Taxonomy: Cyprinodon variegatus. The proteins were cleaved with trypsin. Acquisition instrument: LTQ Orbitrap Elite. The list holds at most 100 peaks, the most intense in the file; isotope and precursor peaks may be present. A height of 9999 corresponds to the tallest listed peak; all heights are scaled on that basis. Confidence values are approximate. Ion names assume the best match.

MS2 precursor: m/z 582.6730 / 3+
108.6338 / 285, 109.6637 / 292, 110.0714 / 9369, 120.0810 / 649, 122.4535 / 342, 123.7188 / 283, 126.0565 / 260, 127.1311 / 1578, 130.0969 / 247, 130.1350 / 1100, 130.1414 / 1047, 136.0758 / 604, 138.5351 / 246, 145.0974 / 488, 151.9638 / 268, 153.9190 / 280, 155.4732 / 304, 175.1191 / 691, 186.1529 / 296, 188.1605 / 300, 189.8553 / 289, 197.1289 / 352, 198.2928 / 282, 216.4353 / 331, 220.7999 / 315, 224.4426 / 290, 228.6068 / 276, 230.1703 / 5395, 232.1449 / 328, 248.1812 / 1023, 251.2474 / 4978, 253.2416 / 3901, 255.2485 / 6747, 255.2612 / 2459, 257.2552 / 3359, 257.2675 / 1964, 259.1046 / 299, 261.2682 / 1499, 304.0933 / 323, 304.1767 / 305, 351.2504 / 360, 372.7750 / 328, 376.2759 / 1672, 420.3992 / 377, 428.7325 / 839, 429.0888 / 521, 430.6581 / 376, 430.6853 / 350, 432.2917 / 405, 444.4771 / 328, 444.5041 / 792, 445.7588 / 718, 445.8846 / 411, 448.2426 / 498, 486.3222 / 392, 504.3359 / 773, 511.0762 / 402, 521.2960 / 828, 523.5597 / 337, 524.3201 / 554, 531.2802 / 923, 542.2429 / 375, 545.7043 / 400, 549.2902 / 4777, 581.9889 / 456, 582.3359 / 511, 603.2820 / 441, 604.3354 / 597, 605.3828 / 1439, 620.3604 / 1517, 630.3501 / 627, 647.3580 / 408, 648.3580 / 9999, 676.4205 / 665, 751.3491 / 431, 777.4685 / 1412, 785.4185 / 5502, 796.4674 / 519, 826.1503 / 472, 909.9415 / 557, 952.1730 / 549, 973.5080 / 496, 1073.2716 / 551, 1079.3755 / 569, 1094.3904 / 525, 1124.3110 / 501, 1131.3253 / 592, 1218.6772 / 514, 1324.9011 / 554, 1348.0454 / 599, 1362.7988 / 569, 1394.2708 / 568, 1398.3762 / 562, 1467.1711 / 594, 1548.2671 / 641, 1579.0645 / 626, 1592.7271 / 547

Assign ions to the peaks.
immonium H = 110.0714, tag reporter = 127.1311, tag reporter = 130.1350, tag reporter = 130.1414, whole tag = 230.1703, y1 = 376.2759, b6++ = 428.7325, b2 = 448.2426, y2-H2O = 486.3222, y2 = 504.3359, a3 = 521.2960, b3-H2O = 531.2802, b3 = 549.2902, y3 = 605.3828, a4 = 620.3604, b4-H2O = 630.3501, b4 = 648.3580, y4 = 676.4205, y5 = 777.4685, b5 = 785.4185

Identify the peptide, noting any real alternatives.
{"(tmt)-MSTVHAITATQK(tmt)": "99%"}

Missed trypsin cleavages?
No.

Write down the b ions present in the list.
b2, b3, b4, b5 and b6.

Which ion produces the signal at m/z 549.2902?
m/z: 549.2902 | Ion: b3 | Description: the first 3 residues (MST), charge 1+

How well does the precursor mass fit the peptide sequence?
With a calculated m/z of 582.6710, the error comes to +3.5 ppm.